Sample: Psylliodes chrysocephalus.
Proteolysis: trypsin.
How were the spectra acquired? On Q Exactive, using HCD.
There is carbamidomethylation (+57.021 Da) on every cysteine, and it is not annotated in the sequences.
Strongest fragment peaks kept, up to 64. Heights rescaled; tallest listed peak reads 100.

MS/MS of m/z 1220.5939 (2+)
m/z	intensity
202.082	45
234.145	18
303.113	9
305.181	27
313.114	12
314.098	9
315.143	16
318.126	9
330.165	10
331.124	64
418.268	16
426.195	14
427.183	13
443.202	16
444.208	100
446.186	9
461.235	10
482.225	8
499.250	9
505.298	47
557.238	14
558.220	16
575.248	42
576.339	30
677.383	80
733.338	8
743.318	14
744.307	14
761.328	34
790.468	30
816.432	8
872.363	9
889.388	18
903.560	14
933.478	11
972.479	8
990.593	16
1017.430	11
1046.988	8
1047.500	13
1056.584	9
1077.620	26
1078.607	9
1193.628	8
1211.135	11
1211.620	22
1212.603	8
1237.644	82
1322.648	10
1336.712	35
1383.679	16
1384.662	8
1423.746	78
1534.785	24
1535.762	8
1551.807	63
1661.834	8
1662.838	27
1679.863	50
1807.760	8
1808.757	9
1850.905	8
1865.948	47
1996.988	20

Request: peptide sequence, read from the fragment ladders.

The precursor m/z of 1220.5939 at charge 2+ translates to a neutral mass of 2439.173 Da.

Start at 19.018 (water plus a proton) and follow the y series from the C-terminus:
y2 234.145: +215.127 = a gap that may be K + S (this step gives no order)
y3 305.181: +71.036 = A
y4 418.268: +113.087 = L/I
y5 505.298: +87.030 = S
y6 576.339: +71.041 = A
y7 677.383: +101.044 = T
y8 790.468: +113.085 = L/I
y9 903.560: +113.092 = L/I
y10 990.593: +87.033 = S
y11 1077.620: +87.027 = S
y12 1237.644: +160.024 = C(+57.02)
y13 1336.712: +99.068 = V
y14 1423.746: +87.034 = S
y15 1551.807: +128.061 = Q
y16 1679.863: +128.056 = Q
y17 1865.948: +186.085 = W
y18 1996.988: +131.040 = M
Final y -> MH+: 443.19 = a gap, left open

b series, read from the N-terminus, beginning at a proton (1.007):
b2 202.082: +201.075 = a gap that may be N + S (this step gives no order)
b3 331.124: +129.042 = E
b4 444.208: +113.084 = L/I
b5 575.248: +131.040 = M
b6 761.328: +186.080 = W
b7 889.388: +128.060 = Q

These singly charged ions give only part of the sequence: [201.075 Da]ELMWQQSVCSSLLTASLA[215.127 Da]. Any L could be I.

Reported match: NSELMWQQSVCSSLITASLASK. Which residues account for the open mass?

- NS: calculated 201.075, observed 201.075
- SK: calculated 215.127, observed 215.127
Its calculated mass is 2439.177 Da, and the precursor gives 2439.173.

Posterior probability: 99%
Explained peaks: 202.082 -> b2, 234.145 -> y2, 305.181 -> y3, 313.114 -> b3-H2O, 314.098 -> b3-NH3, 315.143 -> internal-WQ, 318.126 -> internal-MW, 330.165 -> internal-SEL, 331.124 -> b3, 418.268 -> y4, 426.195 -> b4-H2O, 427.183 -> b4-NH3, 443.202 -> internal-WQQ, 444.208 -> b4, 446.186 -> internal-MWQ, 505.298 -> y5, 557.238 -> b5-H2O, 558.220 -> b5-NH3, 575.248 -> b5, 576.339 -> y6, 677.383 -> y7, 733.338 -> a6, 743.318 -> b6-H2O, 744.307 -> b6-NH3, 761.328 -> b6, 790.468 -> y8, 872.363 -> b7-NH3, 889.388 -> b7, 903.560 -> y9, 933.478 -> y17^2+, 990.593 -> y10, 1077.620 -> y11, 1237.644 -> y12, 1336.712 -> y13, 1423.746 -> y14, 1534.785 -> y15-NH3, 1551.807 -> y15, 1661.834 -> y16-H2O, 1662.838 -> y16-NH3, 1679.863 -> y16, 1865.948 -> y17, 1996.988 -> y18